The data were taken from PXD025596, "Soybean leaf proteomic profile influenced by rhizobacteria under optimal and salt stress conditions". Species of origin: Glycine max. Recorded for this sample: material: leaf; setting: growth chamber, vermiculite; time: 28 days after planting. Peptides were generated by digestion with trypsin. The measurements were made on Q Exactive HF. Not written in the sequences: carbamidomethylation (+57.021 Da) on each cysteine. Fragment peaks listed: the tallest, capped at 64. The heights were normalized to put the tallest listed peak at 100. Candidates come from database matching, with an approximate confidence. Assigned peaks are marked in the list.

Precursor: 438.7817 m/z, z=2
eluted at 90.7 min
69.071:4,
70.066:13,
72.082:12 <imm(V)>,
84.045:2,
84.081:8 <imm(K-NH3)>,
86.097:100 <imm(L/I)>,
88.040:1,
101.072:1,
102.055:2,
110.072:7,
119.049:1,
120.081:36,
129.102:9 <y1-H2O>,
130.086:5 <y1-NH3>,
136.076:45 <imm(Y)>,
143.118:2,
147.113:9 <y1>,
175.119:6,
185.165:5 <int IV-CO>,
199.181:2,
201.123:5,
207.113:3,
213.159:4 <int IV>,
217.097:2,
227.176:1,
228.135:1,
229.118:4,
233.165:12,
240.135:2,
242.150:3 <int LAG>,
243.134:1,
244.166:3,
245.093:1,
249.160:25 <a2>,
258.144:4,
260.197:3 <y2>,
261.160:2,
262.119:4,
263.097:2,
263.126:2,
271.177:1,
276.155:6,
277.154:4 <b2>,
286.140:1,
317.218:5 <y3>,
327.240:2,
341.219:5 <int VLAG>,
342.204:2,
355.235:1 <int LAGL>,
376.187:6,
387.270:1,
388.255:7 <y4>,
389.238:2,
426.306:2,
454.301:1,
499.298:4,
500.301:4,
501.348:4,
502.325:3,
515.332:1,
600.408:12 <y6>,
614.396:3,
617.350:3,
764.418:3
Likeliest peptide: YIVLAGLK
Match confidence: 99%
Competing matches: n/a
Modified residues: none; Chemical formula: C43H73N9O10; Calculated mass: 875.5480 Da; Bond coverage: 5 of 7; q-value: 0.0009; Neutral mass: 875.549 Da